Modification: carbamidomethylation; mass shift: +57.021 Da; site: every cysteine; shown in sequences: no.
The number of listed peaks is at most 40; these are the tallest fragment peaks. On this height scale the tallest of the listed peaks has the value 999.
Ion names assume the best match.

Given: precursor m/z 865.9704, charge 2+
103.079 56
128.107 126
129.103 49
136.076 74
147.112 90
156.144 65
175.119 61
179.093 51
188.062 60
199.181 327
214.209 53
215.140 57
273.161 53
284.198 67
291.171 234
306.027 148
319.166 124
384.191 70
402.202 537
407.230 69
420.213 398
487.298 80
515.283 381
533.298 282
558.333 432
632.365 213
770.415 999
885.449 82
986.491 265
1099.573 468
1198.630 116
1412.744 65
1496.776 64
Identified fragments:
y1 +K 147.112
y4 +PSR 487.298
y5 +A 558.333
y7 +PD 770.415
y8 +D 885.449
y9 +T 986.491
y10 +L 1099.573
y11 +V 1198.630
b2 +(ac)-LY 319.166
b3 +T 420.213
b4 +L 533.298
b5 +V 632.365
y1-H2O 129.103
b3-H2O 402.202
b4-H2O 515.283
a1 128.107
a2 291.171
internal TL 215.140
imm Y 136.076
Likeliest peptide: (ac)-LYTLVLTDPDAPSRK - 90%
PTMs: acetylation on the N-terminus
Elemental formula: C78H127N19O25
Precursor mass error: +0.7 ppm
Cleavages seen: 10 of 14
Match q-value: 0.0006
Source protein: Phosphatidylethanolamine-binding protein 1 (PEBP1, P30086)
Protein positions: 63-77
Neutral mass: 1729.926 Da
Stretches of unproven order: L1-Y2, P9-D10, P12-R14

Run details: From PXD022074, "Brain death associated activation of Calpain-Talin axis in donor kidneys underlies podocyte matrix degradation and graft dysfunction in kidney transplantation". Species: Homo sapiens. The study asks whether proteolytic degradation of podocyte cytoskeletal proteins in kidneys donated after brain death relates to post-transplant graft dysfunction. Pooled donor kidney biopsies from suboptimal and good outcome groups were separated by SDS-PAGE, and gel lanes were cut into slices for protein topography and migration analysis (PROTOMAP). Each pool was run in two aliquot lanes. Biopsies homogenised in RIPA with inhibitors; pools of five per outcome separated by SDS-PAGE, lanes cut into horizontal slices, in-gel reduction, alkylation and trypsin digestion; nano-UHPLC-MS/MS on Q Exactive HF, label-free. Experimental condition: run type: fraction series; material: kidney cortex biopsy, pooled; fraction: gel slice 20. The protease used was trypsin. Instrument = Q Exactive HF.